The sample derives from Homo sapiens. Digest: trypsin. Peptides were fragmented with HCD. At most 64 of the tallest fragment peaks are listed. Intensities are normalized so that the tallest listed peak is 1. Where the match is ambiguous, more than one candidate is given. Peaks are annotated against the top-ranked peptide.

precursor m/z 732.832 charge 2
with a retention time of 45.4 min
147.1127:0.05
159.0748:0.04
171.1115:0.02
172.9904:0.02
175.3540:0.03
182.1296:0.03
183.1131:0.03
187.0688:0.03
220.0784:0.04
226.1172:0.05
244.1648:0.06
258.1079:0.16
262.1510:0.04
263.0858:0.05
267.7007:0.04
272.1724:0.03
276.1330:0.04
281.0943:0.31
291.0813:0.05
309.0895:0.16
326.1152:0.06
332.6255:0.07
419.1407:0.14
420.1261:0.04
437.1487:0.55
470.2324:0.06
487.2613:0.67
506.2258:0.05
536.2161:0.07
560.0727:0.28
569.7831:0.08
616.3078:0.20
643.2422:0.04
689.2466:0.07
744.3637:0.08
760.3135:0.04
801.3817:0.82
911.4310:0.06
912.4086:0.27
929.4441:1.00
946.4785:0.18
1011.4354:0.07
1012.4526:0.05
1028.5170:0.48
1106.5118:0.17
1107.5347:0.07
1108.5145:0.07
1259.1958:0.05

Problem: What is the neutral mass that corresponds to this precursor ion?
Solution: Mass (neutral) 1463.649 Da, computed as (m/z − 1.00728) × 2.

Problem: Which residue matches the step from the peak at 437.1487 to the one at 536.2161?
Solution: Gap: 99.0674 | Match: valine (V) | Residue mass: 99.0684

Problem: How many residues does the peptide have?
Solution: Number of residues: 12.

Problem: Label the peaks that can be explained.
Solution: 226.1172 [internal PQ] | 258.1079 [internal QE] | 262.1510 [y2] | 419.1407 [b3-H2O] | 420.1261 [b3-NH3] | 437.1487 [b3] | 470.2324 [y4-NH3] | 487.2613 [y4] | 536.2161 [b4] | 616.3078 [y5] | 744.3637 [y6] | 801.3817 [y7] | 911.4310 [y8-H2O] | 912.4086 [y8-NH3] | 929.4441 [y8] | 1028.5170 [y9]

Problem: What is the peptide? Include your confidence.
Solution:
1) C(+57.02)FQ(+0.98)VQGQEPQSR, 0.99

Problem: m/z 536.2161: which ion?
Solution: m/z 536.2161 is b4: the first 4 residues (CFQV), charge 1+.

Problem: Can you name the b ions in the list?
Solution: b3 and b4.

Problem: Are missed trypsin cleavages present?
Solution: No missed sites.

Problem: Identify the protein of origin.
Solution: C-type mannose receptor 2 (MRC2, Q9UBG0), residues 983 to 994.